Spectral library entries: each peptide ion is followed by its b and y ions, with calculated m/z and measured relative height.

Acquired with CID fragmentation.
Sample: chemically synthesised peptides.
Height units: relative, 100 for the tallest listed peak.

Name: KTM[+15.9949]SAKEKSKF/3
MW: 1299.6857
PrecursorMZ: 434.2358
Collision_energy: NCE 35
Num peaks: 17
166.0863 26 y1+
294.1812 4 y2+
319.6790 7 y5++
332.1783 15 b6++
381.2133 15 y3+
396.6996 7 b7++
419.2451 26 y7++
460.7471 7 b8++
462.7611 7 y8++
504.2632 30 b9++
509.3082 19 y4+
535.2545 15 b5+
536.2788 44 y9++
568.3106 100 b10++
586.8026 96 y10++
638.3508 19 y5+
663.3494 7 b6+

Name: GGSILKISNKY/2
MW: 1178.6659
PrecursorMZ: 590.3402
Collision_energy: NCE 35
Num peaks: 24
182.0812 12 y1+
202.0822 10 b3+
278.6763 4 b6++
310.1761 20 y2+
312.6712 10 y5++
315.1663 22 b4+
376.7187 6 y6++
424.2191 14 y3+
428.2504 31 b5+
433.2607 6 y7++
489.8028 24 y8++
499.8033 100 b10++
511.2511 39 y4+
533.3188 27 y9++
556.3453 14 b6+
561.8295 37 y10++
624.3351 45 y5+
669.4294 55 b7+
752.4301 67 y6+
756.4614 41 b8+
865.5142 55 y7+
870.5043 53 b9+
978.5983 4 y8+
998.5993 29 b10+

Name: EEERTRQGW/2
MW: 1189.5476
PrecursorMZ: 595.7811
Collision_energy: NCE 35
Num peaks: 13
205.0972 4 y1+
262.1186 3 y2+
390.1772 1 y3+
401.1961 4 b6++
402.2172 29 y6++
465.2254 4 b7++
466.7385 100 y7++
493.7361 24 b8++
531.2598 30 y8++
544.2361 3 b4+
546.2783 12 y4+
647.3260 10 y5+
801.3849 3 b6+